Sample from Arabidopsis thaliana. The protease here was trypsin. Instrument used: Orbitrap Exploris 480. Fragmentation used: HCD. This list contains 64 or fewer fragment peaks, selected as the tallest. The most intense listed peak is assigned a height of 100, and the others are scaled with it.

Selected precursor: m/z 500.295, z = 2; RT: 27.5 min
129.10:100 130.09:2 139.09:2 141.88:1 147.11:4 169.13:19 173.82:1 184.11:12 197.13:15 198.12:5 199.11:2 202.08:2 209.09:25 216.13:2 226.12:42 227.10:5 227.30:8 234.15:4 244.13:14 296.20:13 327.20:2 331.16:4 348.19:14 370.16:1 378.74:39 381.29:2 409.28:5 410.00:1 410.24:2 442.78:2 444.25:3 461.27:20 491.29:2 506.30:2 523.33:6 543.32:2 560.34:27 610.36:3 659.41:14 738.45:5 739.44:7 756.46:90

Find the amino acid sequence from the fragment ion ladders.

In neutral form, the 2+ precursor at m/z 500.295 has a mass of 998.575 Da.

From the C-terminus, the y series, with water plus one proton (19.018) as its origin:
y1 147.11: +128.09 = K
y2 234.15: +87.04 = S
y3 348.19: +114.04 = N
y4 461.27: +113.08 = L/I
y5 560.34: +99.07 = V
y6 659.41: +99.07 = V
y7 756.46: +97.05 = P
Step from the final y ion to the whole peptide (MH+): 243.12 = a gap (could be D + K, or R + S, in either order)

That gives [gap 243.12]PVVLNSK; these steps do not settle the rest. I and L are not distinguished.

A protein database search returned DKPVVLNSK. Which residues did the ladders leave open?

243.12: DK, 243.122 by calculation
The whole peptide comes to 998.576 Da, against 998.575 measured.

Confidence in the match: 99%
What each peak is:
129.10: y1-H2O
130.09: y1-NH3
147.11: y1
169.13: int PV-CO
197.13: int PV
202.08: int NS
216.13: a2
226.12: b2-H2O
227.10: b2-NH3
234.15: y2
244.13: b2
296.20: int PVV
327.20: int VLN
331.16: y3-NH3
348.19: y3
378.74: y7++
409.28: int PVVL
442.78: y8++
444.25: y4-NH3
461.27: y4
491.29: precursor-H2O++
523.33: int PVVLN
543.32: y5-NH3
560.34: y5
610.36: int PVVLNS
659.41: y6
738.45: y7-H2O
739.44: y7-NH3
756.46: y7